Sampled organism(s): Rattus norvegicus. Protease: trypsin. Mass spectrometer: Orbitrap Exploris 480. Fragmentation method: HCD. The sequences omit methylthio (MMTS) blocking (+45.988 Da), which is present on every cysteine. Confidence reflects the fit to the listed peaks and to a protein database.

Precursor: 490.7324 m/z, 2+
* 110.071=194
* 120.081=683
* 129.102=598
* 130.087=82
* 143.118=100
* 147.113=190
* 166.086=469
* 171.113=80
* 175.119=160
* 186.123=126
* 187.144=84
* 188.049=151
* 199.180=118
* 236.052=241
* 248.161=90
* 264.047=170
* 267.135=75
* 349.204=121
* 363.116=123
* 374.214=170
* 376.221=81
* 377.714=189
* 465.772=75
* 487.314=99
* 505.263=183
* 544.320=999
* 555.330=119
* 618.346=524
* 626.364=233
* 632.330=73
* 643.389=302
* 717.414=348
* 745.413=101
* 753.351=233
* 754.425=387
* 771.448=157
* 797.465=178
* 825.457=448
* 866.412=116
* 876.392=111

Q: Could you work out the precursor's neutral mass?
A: 979.450 Da, calculated as (m/z − 1.00728) × 2.

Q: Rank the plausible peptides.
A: NCVLEQTK (0.99)

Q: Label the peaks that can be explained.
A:
* 129.10 = y1-H2O
* 130.09 = y1-NH3
* 147.11 = y1
* 236.05 = a2
* 248.16 = y2
* 264.05 = b2
* 363.12 = b3
* 376.22 = y3
* 505.26 = y4
* 618.35 = y5
* 717.41 = y6
* 866.41 = y7
Probable co-eluting peptide: TRPTVAAGAVGLAQR (3+, m/z 489.95): y1 175.12, y3 374.21, y5 544.32, b6 626.36, y6 643.39, b8 754.43, y8 771.45, b9 825.46